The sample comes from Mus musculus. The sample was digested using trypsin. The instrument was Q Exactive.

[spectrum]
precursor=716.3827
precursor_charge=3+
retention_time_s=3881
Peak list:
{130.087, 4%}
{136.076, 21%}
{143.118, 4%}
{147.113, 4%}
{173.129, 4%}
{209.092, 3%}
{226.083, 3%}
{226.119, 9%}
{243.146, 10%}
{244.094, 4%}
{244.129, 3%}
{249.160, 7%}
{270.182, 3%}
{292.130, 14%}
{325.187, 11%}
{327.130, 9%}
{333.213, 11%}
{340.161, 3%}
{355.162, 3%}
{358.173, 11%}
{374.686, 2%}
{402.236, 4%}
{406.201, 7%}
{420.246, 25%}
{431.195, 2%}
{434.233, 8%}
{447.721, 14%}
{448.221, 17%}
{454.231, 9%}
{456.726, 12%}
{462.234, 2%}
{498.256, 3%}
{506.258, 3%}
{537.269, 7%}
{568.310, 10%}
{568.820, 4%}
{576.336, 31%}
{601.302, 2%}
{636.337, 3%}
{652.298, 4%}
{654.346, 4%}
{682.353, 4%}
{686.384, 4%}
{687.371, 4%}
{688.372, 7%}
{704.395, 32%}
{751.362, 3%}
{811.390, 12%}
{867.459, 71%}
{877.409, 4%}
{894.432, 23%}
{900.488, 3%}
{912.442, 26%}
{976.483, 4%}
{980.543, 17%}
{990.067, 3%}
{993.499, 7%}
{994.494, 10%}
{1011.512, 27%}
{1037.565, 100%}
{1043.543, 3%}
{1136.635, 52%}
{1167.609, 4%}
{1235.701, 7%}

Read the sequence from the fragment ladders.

The precursor is at m/z 716.3827, its charge is 3+, and its neutral mass is 2146.126 Da.

y series | from C-terminus | start H2O + H+ (19.018):
y1 147.113: +128.095 = K
y3 333.213: +186.100 = maybe S + V; order not shown
y4 420.246: +87.033 = S
y? 576.336: +156.090 = maybe R, or G + V; order not shown
y? 704.395: +128.059 = Q
y? 867.459: +163.064 = Y
y? 980.543: +113.084 = L/I
y? 1037.565: +57.022 = G
y? 1136.635: +99.070 = V
y? 1235.701: +99.066 = V
Last y ion to MH+: 911.43 = a gap, left open

In the b series, reading runs from the N-terminus and begins at a proton (1.007):
b2 243.146: +242.139 = maybe E + L/I, or K + N; order not shown
b3 358.173: +115.027 = D
b5 568.310: +210.137 = maybe L/I + P; order not shown
b6 682.353: +114.043 = N
b7 811.390: +129.037 = E
b8 912.442: +101.052 = T
b9 1011.512: +99.070 = V
b? 1167.609: +156.097 = maybe R, or G + V; order not shown

What the steps support is [gap 242.139]D[gap 210.137]NETVVGLYQ[gap 156.090]S[gap 186.100]K; they leave the rest open. Each L may be isoleucine.

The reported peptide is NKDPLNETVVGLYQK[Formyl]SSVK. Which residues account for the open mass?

242.139 Da is NK, whose residues add up to 242.138.
210.137 Da is PL, whose residues add up to 210.137.
156.090 Da is K[Formyl], whose residues add up to 156.090.
186.100 Da is SV, whose residues add up to 186.100.
Whole peptide: calculated 2146.127 Da, measured 2146.126.

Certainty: 0.90
Fragment assignments:
y1 147.113
y3 333.213
y4 420.246
y5 576.336
y6 704.395
y7 867.459
y7²⁺ 434.233
y8 980.543
y9 1037.565
y10 1136.635
y10²⁺ 568.820
y11 1235.701
b2 243.146
b3 358.173
b5 568.310
b6 682.353
b7 811.390
b7²⁺ 406.201
b8 912.442
b8²⁺ 456.726
b9 1011.512
b9²⁺ 506.258
b11 1167.609
y1-NH3 130.087
y4-H2O 402.236
y6-H2O 686.384
y6-NH3 687.371
b2-NH3 226.119
b3-H2O 340.161
b8-H2O 894.432
b8-H2O²⁺ 447.721
b9-H2O 993.499
b9-NH3 994.494
NE-H2O internal 226.083
NE internal 244.094
KD internal 244.129
VGL internal 270.182
YQ internal 292.130
PLN internal 325.187
YQK[Formyl] internal 448.221
PLNE internal 454.231
GLYQ internal 462.234
PLNETV internal 654.346
Imm-Y 136.076